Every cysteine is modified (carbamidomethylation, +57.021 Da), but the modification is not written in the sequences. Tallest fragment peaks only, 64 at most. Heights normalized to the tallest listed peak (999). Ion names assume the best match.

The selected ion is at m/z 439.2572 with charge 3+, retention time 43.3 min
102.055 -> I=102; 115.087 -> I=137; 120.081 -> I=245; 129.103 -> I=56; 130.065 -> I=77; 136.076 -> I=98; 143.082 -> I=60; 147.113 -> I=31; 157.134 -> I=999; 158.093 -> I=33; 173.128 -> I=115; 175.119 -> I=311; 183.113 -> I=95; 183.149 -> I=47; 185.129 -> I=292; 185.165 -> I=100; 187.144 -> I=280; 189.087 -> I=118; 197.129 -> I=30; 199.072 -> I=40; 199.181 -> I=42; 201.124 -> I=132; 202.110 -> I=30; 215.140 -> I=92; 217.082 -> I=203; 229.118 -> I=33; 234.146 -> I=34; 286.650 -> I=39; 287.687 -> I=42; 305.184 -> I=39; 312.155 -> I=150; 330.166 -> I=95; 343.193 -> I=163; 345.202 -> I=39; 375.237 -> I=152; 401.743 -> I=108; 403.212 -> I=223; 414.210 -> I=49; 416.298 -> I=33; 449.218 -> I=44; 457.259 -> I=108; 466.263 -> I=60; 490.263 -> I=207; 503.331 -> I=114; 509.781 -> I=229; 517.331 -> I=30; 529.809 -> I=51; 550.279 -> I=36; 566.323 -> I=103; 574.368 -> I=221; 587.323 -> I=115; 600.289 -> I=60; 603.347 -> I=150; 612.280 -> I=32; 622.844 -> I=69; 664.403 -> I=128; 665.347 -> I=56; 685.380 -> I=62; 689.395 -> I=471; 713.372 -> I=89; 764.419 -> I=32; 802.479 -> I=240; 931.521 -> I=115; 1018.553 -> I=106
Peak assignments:
- 102.06: imm E
- 157.13: a2
- 158.09: y1-NH3
- 173.13: int(LS-CO)
- 175.12: y1
- 183.11: int(LS-H2O)
- 185.13: b2
- 189.09: int(SE-CO)
- 199.07: int(SE-H2O)
- 201.12: int(LS)
- 217.08: int(SE)
- 229.12: int(ID)
- 287.69: y5^2
- 312.16: int(LSE-H2O)
- 330.17: int(LSE)
- 345.20: y6^2
- 401.74: y7^2
- 416.30: y3
- 457.26: y8-H2O^2
- 466.26: y8^2
- 503.33: y4
- 509.78: y9^2
- 566.32: y10^2
- 574.37: y5
- 689.40: y6
- 802.48: y7
- 931.52: y8
- 1018.55: y9
ID: AILSEIDASLKR 0.99
Mass error: -0.7 ppm | Bond coverage: 9 of 11 | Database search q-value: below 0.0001 | Precursor neutral mass: 1314.750 Da
Likely co-fragmented peptide: AADRWLLDTVR (3+), giving b2 143.08, y3 375.24, b4 414.21, y4 490.26, b5 600.29, y5 603.35, b6 713.37

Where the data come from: Origin (species): Frankia alni ACN14a. Sample details: strain: ACN14a. The sample was digested using trypsin. Recorded on Q Exactive.